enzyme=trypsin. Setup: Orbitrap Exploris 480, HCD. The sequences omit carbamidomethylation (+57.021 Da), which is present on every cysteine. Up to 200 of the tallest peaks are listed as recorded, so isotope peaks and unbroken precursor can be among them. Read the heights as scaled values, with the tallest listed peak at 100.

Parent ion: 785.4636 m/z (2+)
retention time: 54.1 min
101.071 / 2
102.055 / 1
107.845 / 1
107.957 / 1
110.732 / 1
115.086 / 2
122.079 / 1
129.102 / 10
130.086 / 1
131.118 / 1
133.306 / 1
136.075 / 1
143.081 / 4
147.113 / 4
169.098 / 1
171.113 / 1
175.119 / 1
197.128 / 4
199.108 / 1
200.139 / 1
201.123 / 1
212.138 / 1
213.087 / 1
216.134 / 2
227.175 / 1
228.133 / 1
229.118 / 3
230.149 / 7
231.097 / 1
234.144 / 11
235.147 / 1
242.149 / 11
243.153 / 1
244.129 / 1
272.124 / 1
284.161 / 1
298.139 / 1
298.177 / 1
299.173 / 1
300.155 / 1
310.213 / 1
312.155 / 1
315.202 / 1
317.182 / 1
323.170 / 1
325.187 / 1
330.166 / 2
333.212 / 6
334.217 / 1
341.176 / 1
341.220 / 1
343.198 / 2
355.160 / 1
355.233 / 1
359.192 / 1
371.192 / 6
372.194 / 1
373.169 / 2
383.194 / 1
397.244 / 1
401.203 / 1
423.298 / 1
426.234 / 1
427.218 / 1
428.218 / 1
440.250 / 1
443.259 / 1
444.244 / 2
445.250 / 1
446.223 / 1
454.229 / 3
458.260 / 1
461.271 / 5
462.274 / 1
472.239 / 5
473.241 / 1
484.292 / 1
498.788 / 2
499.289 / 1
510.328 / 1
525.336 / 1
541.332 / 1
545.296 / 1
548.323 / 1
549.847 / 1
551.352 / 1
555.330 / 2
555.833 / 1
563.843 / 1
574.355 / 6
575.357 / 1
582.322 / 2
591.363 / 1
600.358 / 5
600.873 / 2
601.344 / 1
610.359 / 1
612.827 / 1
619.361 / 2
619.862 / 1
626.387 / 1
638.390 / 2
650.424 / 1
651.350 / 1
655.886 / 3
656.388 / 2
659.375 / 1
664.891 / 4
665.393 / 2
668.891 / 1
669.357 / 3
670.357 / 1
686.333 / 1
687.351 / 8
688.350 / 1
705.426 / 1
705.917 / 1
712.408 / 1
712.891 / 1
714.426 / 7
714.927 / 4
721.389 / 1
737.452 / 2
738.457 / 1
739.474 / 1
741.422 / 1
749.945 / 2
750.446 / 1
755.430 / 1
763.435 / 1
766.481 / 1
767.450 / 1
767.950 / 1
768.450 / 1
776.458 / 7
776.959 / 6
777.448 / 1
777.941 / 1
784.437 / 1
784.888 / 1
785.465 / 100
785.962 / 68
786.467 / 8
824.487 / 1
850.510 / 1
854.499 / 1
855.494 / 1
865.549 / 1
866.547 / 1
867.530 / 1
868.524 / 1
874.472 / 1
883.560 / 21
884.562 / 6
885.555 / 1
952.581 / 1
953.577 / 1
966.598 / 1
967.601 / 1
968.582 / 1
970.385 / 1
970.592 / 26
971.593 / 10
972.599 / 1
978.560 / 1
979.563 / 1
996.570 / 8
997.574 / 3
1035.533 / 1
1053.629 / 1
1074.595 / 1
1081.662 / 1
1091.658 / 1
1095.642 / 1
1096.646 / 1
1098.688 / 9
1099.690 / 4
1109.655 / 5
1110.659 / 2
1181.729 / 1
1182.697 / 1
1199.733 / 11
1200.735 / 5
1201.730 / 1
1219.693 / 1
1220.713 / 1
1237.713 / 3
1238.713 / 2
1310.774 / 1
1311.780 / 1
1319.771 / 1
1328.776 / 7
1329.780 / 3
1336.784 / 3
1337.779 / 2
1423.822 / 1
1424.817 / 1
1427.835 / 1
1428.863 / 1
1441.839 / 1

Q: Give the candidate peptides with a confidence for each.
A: AAVETKSPVILQVSK
Conf.: confident

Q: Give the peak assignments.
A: Q immonium at 101.07, E immonium at 102.06, a2 at 115.09, y1-H2O at 129.10, y1-NH3 at 130.09, b2 at 143.08, y1 at 147.11, internal AV at 171.11, internal PV at 197.13, internal QV-CO at 200.14, internal VE-CO at 201.12, internal TK-H2O at 212.14, internal ET-H2O at 213.09, y2-H2O at 216.13, internal IL at 227.18, internal QV at 228.13, internal VE at 229.12, internal TK at 230.15, internal ET at 231.10, y2 at 234.14, y2 M+1 at 235.15, b3 at 242.15, b3 M+1 at 243.15, internal SPV at 284.16, internal TKS-H2O at 299.17, internal AVE at 300.16, internal PVI at 310.21, internal VET-H2O at 312.16, y3-H2O at 315.20, internal TKS at 317.18, internal VET at 330.17, y3 at 333.21, y3 M+1 at 334.22, internal LQV at 341.22, a4 at 343.20, internal ILQ at 355.23, internal ETK at 359.19, b4 at 371.19, b4 M+1 at 372.19, internal SPVI at 397.24, internal AVET at 401.20, internal PVIL at 423.30, y4-H2O at 443.26, y4-NH3 at 444.24, y4-NH3 M+1 at 445.25, internal ETKS at 446.22, b5-H2O at 454.23, internal VETK at 458.26, y4 at 461.27, y4 M+1 at 462.27, b5 at 472.24, b5 M+1 at 473.24, b10++ at 498.79, b10++ M+1 at 499.29, y10-NH3++ at 541.33, y10++ at 549.85, internal PVILQ at 551.35, b11++ at 555.33, b11++ M+1 at 555.83, y5 at 574.36, y5 M+1 at 575.36, b6-H2O at 582.32, y11-H2O++ at 591.36, b12-H2O++ at 610.36, b12++ at 619.36, b12++ M+1 at 619.86, internal PVILQV at 650.42, y12-H2O++ at 655.89, y12-H2O++ M+1 at 656.39, y12++ at 664.89, y12++ M+1 at 665.39, b13++ at 668.89, b7-H2O at 669.36, b7-H2O M+1 at 670.36, y13-H2O++ at 705.43, y13-NH3++ at 705.92, b14++ at 712.41, y13++ at 714.43, y13++ M+1 at 714.93, y14++ at 749.95, y14++ M+1 at 750.45, p-H2O++ at 776.46, p-H2O++ M+1 at 776.96, p++ at 785.47, p++ M+1 at 785.96, p++ M+2 at 786.47, y8-H2O at 865.55, y8-H2O M+1 at 866.55, y8 at 883.56, y8 M+1 at 884.56, y9-H2O at 952.58, y9-H2O M+1 at 953.58, a10 at 968.58, y9 at 970.59, y9 M+1 at 971.59, y9 M+2 at 972.60, b10-H2O at 978.56, b10-H2O M+1 at 979.56, b10 at 996.57, b10 M+1 at 997.57, y10-NH3 at 1081.66, y10 at 1098.69, y10 M+1 at 1099.69, b11 at 1109.66, b11 M+1 at 1110.66, y11-H2O at 1181.73, y11-NH3 at 1182.70, y11 at 1199.73, y11 M+1 at 1200.74, y11 M+2 at 1201.73, b12-H2O at 1219.69, b12 at 1237.71, b12 M+1 at 1238.71, y12-H2O at 1310.77, y12-H2O M+1 at 1311.78, y12 at 1328.78, y12 M+1 at 1329.78, b13 at 1336.78, b13 M+1 at 1337.78, b14 at 1423.82, b14 M+1 at 1424.82, y13 at 1427.84

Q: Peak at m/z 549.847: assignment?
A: Peak at m/z 549.847, assigned y10++: the last 10 residues (KSPVILQVSK), charge 2+.

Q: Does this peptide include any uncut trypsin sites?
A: n = 1; after K6.

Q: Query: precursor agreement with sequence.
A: From the calculated m/z, 785.4642, an error of -0.7 ppm follows.

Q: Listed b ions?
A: b2, b3, b4, b5, b10, b11, b12, b13 and b14.